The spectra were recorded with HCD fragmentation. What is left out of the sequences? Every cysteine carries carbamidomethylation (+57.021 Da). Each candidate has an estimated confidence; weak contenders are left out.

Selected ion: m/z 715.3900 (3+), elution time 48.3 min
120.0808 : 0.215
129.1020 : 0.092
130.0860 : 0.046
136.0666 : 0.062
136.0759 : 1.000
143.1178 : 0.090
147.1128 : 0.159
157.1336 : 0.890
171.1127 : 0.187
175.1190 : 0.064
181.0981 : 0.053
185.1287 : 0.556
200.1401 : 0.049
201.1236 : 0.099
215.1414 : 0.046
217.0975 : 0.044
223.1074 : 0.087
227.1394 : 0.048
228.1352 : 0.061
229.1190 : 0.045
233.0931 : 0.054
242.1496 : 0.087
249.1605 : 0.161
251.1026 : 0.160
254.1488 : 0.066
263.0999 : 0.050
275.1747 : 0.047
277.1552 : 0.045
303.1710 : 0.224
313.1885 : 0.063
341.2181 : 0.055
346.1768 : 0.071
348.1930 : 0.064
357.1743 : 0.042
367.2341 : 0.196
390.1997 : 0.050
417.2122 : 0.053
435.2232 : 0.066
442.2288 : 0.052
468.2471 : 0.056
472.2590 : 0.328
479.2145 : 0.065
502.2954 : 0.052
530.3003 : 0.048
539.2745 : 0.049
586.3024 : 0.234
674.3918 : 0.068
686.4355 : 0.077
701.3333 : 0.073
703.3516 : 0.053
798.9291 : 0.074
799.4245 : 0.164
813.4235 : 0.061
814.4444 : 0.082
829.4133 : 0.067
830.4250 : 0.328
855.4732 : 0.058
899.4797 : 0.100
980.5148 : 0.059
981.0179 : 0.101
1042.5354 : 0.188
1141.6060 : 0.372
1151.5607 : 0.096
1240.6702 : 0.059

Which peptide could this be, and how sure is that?
  ALYSLDGLAVVNVKDNPPMK (prob. 0.90)

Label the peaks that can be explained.
y1-H2O+ at 129.1020 | y1-NH3+ at 130.0860 | imm(Y) at 136.0759 | int(GL-CO) at 143.1178 | y1+ at 147.1128 | a2+ at 157.1336 | int(GL) at 171.1127 | b2+ at 185.1287 | int(SL) at 201.1236 | int(YS-CO) at 223.1074 | int(LD) at 229.1190 | int(YS-H2O) at 233.0931 | int(GLA) at 242.1496 | int(LY-CO) at 249.1605 | int(YS) at 251.1026 | int(LY) at 277.1552 | int(VVN) at 313.1885 | int(GLAV) at 341.2181 | b3+ at 348.1930 | int(DGLA) at 357.1743 | b4-H2O+ at 417.2122 | b4+ at 435.2232 | y4+ at 472.2590 | int(YSLD) at 479.2145 | b5-H2O+ at 530.3003 | y5+ at 586.3024 | y6+ at 701.3333 | y15++ at 798.9291 | y16++ at 855.4732 | y18++ at 980.5148 | y18++ M+1 at 981.0179 | y9+ at 1042.5354 | y10+ at 1141.6060 | y11+ at 1240.6702